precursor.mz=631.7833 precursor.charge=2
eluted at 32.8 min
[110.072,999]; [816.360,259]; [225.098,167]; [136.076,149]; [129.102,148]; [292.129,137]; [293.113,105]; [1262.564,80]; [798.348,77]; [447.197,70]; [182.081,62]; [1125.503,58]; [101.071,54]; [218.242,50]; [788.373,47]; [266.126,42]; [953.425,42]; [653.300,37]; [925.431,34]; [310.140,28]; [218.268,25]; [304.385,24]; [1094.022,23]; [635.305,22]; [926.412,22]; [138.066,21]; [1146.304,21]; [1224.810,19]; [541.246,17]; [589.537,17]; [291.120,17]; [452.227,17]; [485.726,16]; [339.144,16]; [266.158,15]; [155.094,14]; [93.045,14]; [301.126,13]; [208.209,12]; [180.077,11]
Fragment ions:
y1	182.08
y2	310.14
y3	447.20
y9	1125.50
b2	225.10
b3	339.14
b4	452.23
b6	653.30
b7	816.36
b8	953.43
b9(2+)	541.25
y2-H2O	292.13
y2-NH3	293.11
b7-H2O	798.35
a7	788.37
a8	925.43
prec	1262.56
HQ internal	266.13
imm Q	101.07
imm H	110.07
imm Y	136.08
Peptide: HSNLSNYHQY
Certainty: very high, 99%
Alternatives: none in contention
Modifications: none
Elemental formula: C55H75N17O18
Calculated mass: 1261.5476 Da
Precursor error: +3.5 ppm
Explained intensity: 83%
Bond coverage: 8 of 9
Protein match: Phosphatidylinositol 5-phosphate 4-kinase type-2 gamma (PIP4K2C, Q8TBX8)
Location: 163-172

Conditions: The origin of the sample is Homo sapiens. Experimental condition: extract: MHC class I immunoprecipitated peptides. Undigested sample; no protease applied. What were the spectra measured on? orbitrap.